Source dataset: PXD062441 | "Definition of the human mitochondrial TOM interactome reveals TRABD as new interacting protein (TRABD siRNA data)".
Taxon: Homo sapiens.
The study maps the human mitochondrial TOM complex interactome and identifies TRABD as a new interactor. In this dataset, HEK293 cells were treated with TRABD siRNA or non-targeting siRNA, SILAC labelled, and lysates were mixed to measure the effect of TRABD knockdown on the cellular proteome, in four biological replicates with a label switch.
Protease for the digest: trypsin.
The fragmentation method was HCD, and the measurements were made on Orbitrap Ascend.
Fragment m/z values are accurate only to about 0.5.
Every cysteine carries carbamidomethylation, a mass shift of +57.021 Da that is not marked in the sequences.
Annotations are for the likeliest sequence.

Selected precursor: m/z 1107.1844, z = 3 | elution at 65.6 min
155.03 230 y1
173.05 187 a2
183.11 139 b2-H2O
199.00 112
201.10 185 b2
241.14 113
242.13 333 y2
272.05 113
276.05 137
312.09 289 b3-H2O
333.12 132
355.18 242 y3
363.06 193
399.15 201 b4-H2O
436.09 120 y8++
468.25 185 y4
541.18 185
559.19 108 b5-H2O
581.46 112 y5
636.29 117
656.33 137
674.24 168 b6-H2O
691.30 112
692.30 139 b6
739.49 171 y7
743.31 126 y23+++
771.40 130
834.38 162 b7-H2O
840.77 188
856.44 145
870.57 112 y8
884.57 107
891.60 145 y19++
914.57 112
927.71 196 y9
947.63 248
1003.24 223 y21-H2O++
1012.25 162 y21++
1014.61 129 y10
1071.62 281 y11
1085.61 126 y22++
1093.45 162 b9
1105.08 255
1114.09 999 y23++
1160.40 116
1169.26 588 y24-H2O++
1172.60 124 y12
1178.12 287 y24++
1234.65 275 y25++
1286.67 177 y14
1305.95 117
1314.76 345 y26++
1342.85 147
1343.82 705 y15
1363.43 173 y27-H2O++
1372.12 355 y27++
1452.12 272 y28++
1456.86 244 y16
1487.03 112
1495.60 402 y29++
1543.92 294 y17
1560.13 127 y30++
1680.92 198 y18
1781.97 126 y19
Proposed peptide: EAESCDCLQGFQLTHSLGGGTGSGMGTLLISK(+8.01) (weak); EAESCDCLQGFQLTHSLGGGTGSGMGTLLLSK(+8.01) (weak)
These differ only by I and L, which have the same mass.